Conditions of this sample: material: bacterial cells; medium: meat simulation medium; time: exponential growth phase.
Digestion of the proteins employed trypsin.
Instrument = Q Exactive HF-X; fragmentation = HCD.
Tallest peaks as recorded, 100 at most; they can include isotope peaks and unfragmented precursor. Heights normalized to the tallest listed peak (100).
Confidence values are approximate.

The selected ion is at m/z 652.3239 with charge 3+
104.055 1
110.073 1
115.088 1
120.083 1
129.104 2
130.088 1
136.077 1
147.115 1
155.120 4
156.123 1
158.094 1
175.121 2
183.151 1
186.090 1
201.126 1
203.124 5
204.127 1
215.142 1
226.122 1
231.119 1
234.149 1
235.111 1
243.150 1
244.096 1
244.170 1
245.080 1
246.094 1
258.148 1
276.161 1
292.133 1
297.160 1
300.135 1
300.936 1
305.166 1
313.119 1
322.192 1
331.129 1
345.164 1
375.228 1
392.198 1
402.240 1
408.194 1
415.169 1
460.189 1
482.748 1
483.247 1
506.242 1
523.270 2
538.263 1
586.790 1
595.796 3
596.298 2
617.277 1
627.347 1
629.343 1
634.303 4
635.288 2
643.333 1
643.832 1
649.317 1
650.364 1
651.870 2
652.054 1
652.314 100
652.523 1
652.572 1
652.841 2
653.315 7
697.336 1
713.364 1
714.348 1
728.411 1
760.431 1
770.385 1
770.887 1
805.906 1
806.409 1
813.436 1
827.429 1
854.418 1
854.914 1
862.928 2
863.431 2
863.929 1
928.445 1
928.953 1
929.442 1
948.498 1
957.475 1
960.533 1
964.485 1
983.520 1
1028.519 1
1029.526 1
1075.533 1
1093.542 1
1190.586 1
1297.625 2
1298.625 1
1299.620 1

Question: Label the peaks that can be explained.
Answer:
147.115,y1 +K
276.161,y2 +E
375.228,y3 +V
650.364,y6 +GFA
957.475,y9 +GSY
1028.519,y10 +A
1297.625,y13 +PGN[Deamidated]
649.317,y13++
713.364,y14++ +K
770.385,y15++ +N
805.906,y16++ +A
862.928,y17++ +N
928.445,y18++ +M
231.119,b2 +VM
345.164,b3 +N
129.104,y1-H2O
130.088,y1-NH3
258.148,y2-H2O
854.418,y17-NH3++
203.124,a2
244.096,int GN[Deamidated]A
300.135,int NAN
331.129,int N[Deamidated]AGS
104.055,imm M
120.083,imm F
136.077,imm Y
204.127,a2 isotope
770.887,y15++ isotope
806.409,y16++ isotope
854.914,y17-NH3++ isotope
863.431,y17++ isotope
863.929,y17++ 2nd isotope
928.953,y18++ isotope
1029.526,y10 isotope
1298.625,y13 isotope
1299.620,y13 2nd isotope

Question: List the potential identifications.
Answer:
1) VMNANKPGN[Deamidated]AGSYGFAVEK	secure

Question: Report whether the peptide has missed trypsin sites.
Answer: No site was missed.

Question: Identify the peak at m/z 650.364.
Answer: The peak at m/z 650.364 belongs to y6, i.e. the last 6 residues (GFAVEK), charge 1+.

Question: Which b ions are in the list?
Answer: b2 and b3.

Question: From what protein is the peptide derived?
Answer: / Glutamine transport system permease protein GlnP (TC 3.A.1.3.2) (C122C_0943, A0A9Q3XTB2, Leuconostoc gasicomitatum), residues 199 to 217.